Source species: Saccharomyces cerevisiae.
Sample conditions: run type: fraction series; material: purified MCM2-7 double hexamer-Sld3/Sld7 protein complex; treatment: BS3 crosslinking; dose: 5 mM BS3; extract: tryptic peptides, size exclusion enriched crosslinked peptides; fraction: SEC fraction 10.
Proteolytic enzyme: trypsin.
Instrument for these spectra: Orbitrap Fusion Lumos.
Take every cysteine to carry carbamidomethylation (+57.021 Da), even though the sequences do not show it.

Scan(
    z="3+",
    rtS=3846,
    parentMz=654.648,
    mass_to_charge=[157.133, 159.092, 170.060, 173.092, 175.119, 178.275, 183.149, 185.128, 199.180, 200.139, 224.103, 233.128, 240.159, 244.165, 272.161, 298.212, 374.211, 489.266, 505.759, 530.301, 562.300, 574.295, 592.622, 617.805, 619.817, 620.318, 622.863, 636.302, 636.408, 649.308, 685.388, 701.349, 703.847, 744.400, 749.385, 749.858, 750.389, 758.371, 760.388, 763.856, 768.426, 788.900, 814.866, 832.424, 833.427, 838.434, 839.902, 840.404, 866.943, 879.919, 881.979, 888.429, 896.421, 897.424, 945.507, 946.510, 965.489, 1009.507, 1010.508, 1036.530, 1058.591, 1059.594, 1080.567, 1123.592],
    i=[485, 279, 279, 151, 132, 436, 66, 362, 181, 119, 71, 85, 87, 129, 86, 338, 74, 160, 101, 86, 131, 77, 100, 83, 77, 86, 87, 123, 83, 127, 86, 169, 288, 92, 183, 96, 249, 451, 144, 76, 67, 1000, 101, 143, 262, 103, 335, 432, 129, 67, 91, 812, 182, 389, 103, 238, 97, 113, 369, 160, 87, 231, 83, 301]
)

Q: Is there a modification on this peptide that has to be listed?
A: No, none to report.

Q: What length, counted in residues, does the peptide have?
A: The peptide is 15 residues long.

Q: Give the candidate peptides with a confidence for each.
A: WPYNYFNGYSLPERR
Reliability: near certain
Lower-ranked matches: none close

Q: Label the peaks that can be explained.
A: 175.119 (y1), 489.266 (y8^2+), 619.817 (y10^2+), 701.349 (y11^2+), 758.371 (y12^2+), 839.902 (y13^2+), 888.429 (y14^2+), 592.622 (y14^3+), 749.858 (y12-NH3^2+), 879.919 (y14-NH3^2+), 159.092 (imm W), 620.318 (y10^2+ isotope), 840.404 (y13^2+ isotope)